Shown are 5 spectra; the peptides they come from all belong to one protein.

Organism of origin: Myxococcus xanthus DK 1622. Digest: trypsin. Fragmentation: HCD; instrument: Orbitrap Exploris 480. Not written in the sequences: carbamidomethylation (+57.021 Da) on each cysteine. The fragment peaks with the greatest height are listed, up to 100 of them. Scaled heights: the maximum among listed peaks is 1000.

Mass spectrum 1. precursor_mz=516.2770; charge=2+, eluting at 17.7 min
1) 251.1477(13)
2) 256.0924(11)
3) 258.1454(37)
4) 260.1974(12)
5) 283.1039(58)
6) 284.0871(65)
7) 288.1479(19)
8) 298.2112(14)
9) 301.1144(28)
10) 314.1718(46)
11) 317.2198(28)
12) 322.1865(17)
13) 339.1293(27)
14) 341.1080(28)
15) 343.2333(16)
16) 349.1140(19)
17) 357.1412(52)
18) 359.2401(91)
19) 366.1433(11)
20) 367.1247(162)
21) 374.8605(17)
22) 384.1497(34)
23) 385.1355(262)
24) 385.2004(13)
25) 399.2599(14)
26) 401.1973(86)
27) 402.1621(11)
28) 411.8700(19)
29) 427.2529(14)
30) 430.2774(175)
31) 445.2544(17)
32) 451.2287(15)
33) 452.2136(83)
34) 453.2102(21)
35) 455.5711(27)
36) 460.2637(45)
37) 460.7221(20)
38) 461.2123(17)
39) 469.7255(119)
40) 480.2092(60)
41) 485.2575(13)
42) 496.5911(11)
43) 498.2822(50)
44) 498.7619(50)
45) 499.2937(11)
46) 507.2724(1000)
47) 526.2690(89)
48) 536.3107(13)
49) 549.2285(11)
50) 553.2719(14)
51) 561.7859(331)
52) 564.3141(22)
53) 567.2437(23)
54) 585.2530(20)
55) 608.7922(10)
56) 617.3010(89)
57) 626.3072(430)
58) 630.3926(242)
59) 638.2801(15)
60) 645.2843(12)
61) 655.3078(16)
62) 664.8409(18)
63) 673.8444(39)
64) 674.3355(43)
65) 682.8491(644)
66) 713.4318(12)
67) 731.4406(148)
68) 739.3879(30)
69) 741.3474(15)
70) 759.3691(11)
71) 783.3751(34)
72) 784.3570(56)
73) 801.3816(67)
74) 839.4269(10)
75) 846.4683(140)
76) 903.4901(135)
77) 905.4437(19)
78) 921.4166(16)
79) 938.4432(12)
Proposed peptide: QGDTLSAIAR
Est. probability: 99%
Other contenders: none found
Peak labels: 283.1039: b3-H2O; 284.0871: b3-NH3; 301.1144: b3; 359.2401: y3; 384.1497: b4-H2O; 385.1355: b4-NH3; 402.1621: b4; 430.2774: y4; 499.2937: y5-H2O; 507.2724: parent-H2O 2+; 585.2530: b6-NH3; 630.3926: y6; 655.3078: b7-H2O; 713.4318: y7-H2O; 731.4406: y7; 839.4269: b9-H2O; 846.4683: y8; 903.4901: y9
Apparently also in the isolation window: ALLEAIHPEDRER (3+), giving 298.2112: b3; 427.2529: b4; 460.2637: y3; 801.3816: y6; 938.4432: y7

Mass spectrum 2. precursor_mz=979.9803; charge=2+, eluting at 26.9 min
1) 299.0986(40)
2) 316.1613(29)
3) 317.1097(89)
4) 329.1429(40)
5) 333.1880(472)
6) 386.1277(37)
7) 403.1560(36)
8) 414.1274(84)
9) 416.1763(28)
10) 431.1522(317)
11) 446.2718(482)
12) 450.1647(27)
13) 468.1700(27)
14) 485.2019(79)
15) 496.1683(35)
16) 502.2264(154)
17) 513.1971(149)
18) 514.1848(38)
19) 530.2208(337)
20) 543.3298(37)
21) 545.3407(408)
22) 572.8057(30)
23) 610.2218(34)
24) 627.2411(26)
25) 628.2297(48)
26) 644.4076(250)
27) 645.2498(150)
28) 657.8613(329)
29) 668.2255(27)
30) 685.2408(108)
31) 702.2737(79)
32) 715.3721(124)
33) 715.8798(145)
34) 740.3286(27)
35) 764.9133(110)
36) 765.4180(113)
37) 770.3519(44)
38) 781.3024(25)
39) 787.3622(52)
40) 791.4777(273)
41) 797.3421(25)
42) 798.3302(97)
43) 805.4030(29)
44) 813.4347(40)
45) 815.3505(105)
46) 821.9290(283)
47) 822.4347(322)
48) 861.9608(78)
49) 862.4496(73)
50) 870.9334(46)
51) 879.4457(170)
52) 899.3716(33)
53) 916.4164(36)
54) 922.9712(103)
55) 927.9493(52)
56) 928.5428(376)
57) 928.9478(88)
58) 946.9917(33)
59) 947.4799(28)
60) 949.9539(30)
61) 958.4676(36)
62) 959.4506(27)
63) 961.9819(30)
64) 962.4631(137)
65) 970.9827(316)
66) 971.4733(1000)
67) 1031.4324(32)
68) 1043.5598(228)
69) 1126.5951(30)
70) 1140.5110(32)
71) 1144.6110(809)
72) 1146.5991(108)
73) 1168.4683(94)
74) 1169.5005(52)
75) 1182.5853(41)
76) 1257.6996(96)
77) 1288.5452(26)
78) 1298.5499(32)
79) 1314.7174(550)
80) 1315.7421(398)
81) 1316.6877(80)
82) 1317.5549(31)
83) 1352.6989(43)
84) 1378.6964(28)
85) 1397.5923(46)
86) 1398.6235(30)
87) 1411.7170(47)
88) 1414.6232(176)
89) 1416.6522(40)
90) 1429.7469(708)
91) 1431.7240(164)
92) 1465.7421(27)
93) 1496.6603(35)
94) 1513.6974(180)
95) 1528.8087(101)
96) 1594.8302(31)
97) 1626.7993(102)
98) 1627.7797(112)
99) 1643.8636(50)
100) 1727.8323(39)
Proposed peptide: NSDNVDGITDHFVVITGR
Est. probability: 99%
Other contenders: none found
Peak labels: 299.0986: b3-H2O; 316.1613: y3-NH3; 317.1097: b3; 329.1429: int(DNV); 333.1880: y3; 403.1560: a4; 414.1274: b4-NH3; 416.1763: int(SDNV); 431.1522: b4; 446.2718: y4; 502.2264: a5; 513.1971: b5-NH3; 530.2208: b5; 545.3407: y5; 572.8057: y10 2+; 627.2411: b6-H2O; 628.2297: b6-NH3; 644.4076: y6; 645.2498: b6; 657.8613: y12 2+; 685.2408: b7-NH3; 702.2737: b7; 715.3721: y13 2+; 715.8798: y13 2+ iso1; 764.9133: y14 2+; 765.4180: y14 2+ iso1; 787.3622: a8; 791.4777: y7; 797.3421: b8-H2O; 798.3302: b8-NH3; 815.3505: b8; 821.9290: y15 2+; 822.4347: y15 2+ iso1; 870.9334: y16-NH3 2+; 879.4457: y16 2+; 899.3716: b9-NH3; 916.4164: b9; 922.9712: y17 2+; 928.5428: y8; 970.9827: parent-H2O 2+; 971.4733: parent-NH3 2+; 1031.4324: b10; 1043.5598: y9; 1126.5951: y10-H2O; 1144.6110: y10; 1168.4683: b11; 1257.6996: y11; 1298.5499: b12-NH3; 1314.7174: y12; 1397.5923: b13-NH3; 1411.7170: y13-H2O; 1414.6232: b13; 1429.7469: y13; 1496.6603: b14-NH3; 1513.6974: b14; 1528.8087: y14; 1626.7993: b15; 1727.8323: b16

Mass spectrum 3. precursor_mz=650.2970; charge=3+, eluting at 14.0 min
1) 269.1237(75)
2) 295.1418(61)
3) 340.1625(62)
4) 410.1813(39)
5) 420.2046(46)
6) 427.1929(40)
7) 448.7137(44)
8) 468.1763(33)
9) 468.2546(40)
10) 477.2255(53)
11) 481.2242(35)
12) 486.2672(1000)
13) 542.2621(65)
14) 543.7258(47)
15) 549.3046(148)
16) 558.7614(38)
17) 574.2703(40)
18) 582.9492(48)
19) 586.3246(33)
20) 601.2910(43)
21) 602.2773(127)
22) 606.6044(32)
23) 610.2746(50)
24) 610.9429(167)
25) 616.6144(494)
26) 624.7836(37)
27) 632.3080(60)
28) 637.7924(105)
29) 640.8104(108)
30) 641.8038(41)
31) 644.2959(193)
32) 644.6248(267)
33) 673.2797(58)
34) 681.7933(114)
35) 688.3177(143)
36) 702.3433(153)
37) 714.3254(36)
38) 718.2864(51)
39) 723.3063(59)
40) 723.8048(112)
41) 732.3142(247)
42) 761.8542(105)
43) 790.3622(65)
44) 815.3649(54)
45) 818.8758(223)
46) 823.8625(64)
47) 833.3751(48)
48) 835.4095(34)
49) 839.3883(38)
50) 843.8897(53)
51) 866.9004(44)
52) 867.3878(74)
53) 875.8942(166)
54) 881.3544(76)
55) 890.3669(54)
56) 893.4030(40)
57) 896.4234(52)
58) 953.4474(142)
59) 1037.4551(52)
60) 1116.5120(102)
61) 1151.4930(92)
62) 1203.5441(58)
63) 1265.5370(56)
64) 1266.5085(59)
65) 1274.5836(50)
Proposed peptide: TPNGGFTASYGGHTDPGNAK
Est. probability: 99%
Other contenders: none found
Peak labels: 269.1237: int(PNG); 295.1418: b3-H2O; 340.1625: int(PGNA); 420.2046: y8 2+; 427.1929: b5; 448.7137: y9 2+; 477.2255: y10 2+; 486.2672: y5; 558.7614: y11 2+; 574.2703: b6; 601.2910: y6; 602.2773: y12 2+; 616.6144: y19 3+; 637.7924: y13 2+; 644.2959: parent-H2O 3+; 644.6248: parent-NH3 3+; 688.3177: y14 2+; 702.3433: y7; 723.3063: b15-H2O 2+; 723.8048: b15-NH3 2+; 732.3142: b15 2+; 761.8542: y15 2+; 790.3622: y16 2+; 815.3649: b9-H2O; 818.8758: y17 2+; 833.3751: b9; 866.9004: y18-H2O 2+; 867.3878: y18-NH3 2+; 875.8942: y18 2+; 896.4234: y9; 953.4474: y10; 1116.5120: y11; 1203.5441: y12; 1274.5836: y13

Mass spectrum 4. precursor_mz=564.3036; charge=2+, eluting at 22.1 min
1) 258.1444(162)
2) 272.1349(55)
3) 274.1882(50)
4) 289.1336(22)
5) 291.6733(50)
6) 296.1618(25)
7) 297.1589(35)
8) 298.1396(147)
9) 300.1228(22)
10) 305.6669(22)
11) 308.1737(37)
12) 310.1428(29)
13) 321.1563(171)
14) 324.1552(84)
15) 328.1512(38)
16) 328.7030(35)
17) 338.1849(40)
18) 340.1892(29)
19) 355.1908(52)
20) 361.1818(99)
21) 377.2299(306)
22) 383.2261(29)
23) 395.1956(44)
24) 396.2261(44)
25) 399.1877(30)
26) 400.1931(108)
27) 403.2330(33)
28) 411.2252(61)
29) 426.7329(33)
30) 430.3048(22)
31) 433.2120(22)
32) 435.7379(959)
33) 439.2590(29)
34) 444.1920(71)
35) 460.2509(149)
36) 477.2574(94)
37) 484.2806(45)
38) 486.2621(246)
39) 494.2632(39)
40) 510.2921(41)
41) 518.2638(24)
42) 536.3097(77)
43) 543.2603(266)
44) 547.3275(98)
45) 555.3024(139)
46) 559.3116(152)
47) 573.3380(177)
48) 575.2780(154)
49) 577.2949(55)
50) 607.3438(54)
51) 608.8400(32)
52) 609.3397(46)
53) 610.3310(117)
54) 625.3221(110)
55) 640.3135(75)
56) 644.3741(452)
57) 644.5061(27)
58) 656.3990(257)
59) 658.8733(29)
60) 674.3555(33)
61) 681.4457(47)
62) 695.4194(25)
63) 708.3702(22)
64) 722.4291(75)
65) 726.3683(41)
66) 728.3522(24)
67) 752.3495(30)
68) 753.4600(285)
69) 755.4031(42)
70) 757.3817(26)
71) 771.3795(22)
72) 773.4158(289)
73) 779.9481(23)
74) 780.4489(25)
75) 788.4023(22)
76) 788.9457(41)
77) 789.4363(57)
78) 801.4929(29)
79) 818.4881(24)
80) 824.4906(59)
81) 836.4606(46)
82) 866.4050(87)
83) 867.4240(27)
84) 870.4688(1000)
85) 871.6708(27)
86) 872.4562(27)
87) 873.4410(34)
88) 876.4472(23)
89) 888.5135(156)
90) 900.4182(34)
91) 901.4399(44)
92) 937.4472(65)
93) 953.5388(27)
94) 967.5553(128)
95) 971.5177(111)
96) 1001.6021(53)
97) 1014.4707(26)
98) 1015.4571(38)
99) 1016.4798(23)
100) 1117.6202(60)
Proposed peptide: GVTPEALVDAR
Est. probability: 99%
Other contenders: none found
Peak labels: 258.1444: b3; 298.1396: int(PEA); 310.1428: int(TPE-H2O); 328.1512: int(TPE); 361.1818: y3; 399.1877: int(TPEA); 411.2252: int(PEAL); 426.7329: y8-H2O 2+; 435.7379: y8 2+; 460.2509: y4; 477.2574: y9-H2O 2+; 486.2621: y9 2+; 510.2921: int(PEALV); 555.3024: parent-H2O 2+; 573.3380: y5; 625.3221: int(PEALVD); 644.3741: y6; 755.4031: y7-H2O; 773.4158: y7; 870.4688: y8; 971.5177: y9
Apparently also in the isolation window: VPAQM[Oxidation]PPEAPPELVAK (3+), giving 396.2261: b4; 430.3048: y4; 543.2603: b5; 640.3135: b6; 656.3990: y6; 824.4906: y8; 866.4050: b8; 937.4472: b9

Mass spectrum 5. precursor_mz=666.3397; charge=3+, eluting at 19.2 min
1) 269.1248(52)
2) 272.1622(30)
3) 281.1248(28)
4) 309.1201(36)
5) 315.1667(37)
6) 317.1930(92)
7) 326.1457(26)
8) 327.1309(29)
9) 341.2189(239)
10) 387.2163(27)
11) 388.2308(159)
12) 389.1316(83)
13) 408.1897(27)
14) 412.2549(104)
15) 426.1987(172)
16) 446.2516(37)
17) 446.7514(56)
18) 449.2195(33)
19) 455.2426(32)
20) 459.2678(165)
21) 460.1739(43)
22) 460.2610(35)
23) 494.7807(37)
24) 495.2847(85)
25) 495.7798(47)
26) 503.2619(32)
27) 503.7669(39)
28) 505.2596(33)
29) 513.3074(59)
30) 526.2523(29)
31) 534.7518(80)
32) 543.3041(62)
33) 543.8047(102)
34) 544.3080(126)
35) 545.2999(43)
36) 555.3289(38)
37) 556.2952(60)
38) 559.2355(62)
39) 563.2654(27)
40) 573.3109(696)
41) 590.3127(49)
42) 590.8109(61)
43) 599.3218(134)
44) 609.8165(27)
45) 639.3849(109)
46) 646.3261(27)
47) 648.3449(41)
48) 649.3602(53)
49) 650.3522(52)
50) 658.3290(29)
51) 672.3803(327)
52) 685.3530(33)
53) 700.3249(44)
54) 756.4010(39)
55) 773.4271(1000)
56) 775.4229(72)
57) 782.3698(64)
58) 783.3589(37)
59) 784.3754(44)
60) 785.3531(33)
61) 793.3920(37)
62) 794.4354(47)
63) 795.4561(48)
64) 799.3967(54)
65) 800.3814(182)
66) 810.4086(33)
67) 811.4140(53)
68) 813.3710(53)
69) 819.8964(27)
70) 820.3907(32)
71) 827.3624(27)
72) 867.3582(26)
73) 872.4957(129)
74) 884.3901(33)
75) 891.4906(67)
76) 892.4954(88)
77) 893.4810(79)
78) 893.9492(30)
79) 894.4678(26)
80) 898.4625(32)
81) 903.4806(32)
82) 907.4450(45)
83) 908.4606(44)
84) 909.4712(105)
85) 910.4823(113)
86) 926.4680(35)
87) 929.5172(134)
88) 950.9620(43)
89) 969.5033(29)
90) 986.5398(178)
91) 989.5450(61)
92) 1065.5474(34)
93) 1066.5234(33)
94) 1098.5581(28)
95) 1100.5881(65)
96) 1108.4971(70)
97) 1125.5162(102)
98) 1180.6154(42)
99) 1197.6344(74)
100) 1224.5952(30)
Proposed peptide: IQVATGDDPNGGVTVNAAAAR
Est. probability: 99%
Other contenders: none found
Peak labels: 269.1248: int(PNG); 272.1622: int(VAT); 315.1667: int(TVN); 317.1930: y3; 326.1457: int(PNGG); 327.1309: int(DPN); 341.2189: b3; 387.2163: y8 2+; 388.2308: y4; 389.1316: int(TGDD); 412.2549: b4; 459.2678: y5; 513.3074: b5; 573.3109: y6; 590.3127: y13-H2O 2+; 590.8109: y13-NH3 2+; 599.3218: y13 2+; 672.3803: y7; 685.3530: b7; 756.4010: y8-NH3; 773.4271: y8; 782.3698: b8-H2O; 783.3589: b8-NH3; 784.3754: y17-H2O 2+; 800.3814: b8; 819.8964: y18-H2O 2+; 820.3907: y18-NH3 2+; 872.4957: y9; 929.5172: y10; 969.5033: y11-NH3; 986.5398: y11; 1100.5881: y12; 1108.4971: b12-NH3; 1125.5162: b12; 1180.6154: y13-NH3; 1197.6344: y13; 1224.5952: b13

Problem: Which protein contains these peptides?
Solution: LysM domain protein (MXAN_0563, Q1DEU1).

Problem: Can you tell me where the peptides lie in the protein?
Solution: QGDTLSAIAR (11-20), TPNGGFTASYGGHTDPGNAK (138-157), GVTPEALVDAR (239-249), IQVATGDDPNGGVTVNAAAAR (410-430), NSDNVDGITDHFVVITGR (457-474).

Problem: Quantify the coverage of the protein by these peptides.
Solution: The peptides cover 80 of the 539 residues, i.e. 15%.